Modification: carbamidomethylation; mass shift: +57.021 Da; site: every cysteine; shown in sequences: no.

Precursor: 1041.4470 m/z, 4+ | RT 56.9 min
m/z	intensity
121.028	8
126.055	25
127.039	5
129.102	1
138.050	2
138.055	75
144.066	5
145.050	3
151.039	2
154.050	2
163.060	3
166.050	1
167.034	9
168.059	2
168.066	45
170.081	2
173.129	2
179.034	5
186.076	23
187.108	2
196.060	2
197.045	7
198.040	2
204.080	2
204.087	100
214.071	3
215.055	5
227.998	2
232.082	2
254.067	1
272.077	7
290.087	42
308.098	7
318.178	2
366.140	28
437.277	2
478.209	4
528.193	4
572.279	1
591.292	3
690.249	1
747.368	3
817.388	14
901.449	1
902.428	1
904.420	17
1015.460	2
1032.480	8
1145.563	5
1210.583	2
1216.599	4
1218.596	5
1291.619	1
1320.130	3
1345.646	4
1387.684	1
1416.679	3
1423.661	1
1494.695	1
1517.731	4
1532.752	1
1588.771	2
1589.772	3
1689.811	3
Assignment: SLGEVN[+1726.5926]FTATAEALQSPELCGNK
Reliability: 90%
Alternative assignments: n/a
Formula: C168H272N32O87S
Precursor mass error: +0.6 ppm
Cleavages seen: 13 of 22
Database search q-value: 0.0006
From protein: Pregnancy zone protein (Pzp, Q61838)
Protein positions: 876-898
Species: Mus musculus
Matched peaks: 318.18: y3, 478.21: y4, 591.29: y5, 817.39: y7, 904.42: y8, 1032.48: y9, 1145.56: y10, 1216.60: y11, 1345.65: y12, 1416.68: y13, 1517.73: y14, 1588.77: y15, 1689.81: y16, 747.37: b7, 1291.62: b13, 1532.75: b15, 129.10: y1-H2O, 1015.46: y9-NH3, 901.45: b9-H2O, 902.43: b9-NH3, 1387.68: b14-NH3, 173.13: a2, 138.06: HexNAc fragment, 144.07: HexNAc fragment, 168.07: HexNAc-2H2O, 186.08: HexNAc-H2O, 204.09: HexNAc, 290.09: NeuGc-H2O, 308.10: NeuGc, 366.14: HexHexNAc, 528.19: Hex2HexNAc, 1218.60: Y0^2, 1320.13: Y1^2, 1589.77: y15+i

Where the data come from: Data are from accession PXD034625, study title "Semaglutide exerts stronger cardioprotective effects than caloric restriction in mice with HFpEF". This sample is of Mus musculus origin. Sample conditions: material: blood plasma. The digesting enzyme was trypsin. Fragment ions were generated by HCD.